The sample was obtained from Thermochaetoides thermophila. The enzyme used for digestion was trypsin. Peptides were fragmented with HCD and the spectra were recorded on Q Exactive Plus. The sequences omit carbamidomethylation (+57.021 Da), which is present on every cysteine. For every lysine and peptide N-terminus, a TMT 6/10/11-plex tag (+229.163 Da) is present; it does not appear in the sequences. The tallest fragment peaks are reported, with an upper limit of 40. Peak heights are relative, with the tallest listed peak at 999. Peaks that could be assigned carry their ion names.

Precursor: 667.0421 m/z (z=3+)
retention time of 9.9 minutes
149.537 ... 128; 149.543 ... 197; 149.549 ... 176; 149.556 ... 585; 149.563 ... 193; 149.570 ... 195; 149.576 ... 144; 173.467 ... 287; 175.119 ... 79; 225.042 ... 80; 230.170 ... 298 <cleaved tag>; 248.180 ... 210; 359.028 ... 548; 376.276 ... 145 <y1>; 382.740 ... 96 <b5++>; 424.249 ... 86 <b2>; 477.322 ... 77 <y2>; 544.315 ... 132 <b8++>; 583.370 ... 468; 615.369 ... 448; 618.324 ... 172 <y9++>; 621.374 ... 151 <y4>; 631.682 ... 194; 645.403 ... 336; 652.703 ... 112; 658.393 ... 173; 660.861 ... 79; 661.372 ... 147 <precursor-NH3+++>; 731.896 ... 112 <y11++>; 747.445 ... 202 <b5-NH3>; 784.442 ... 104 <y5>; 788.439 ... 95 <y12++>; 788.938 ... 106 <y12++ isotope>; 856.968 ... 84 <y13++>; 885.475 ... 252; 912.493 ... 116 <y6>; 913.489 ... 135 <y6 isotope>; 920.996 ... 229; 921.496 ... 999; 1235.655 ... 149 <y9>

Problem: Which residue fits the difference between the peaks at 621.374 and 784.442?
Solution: A difference of 163.068 is observed; it matches tyrosine (Y), residue mass 163.063.

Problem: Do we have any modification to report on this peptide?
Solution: No, nothing to report.

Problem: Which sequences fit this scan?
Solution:
1) GHLARPPEQYGSTK | 0.99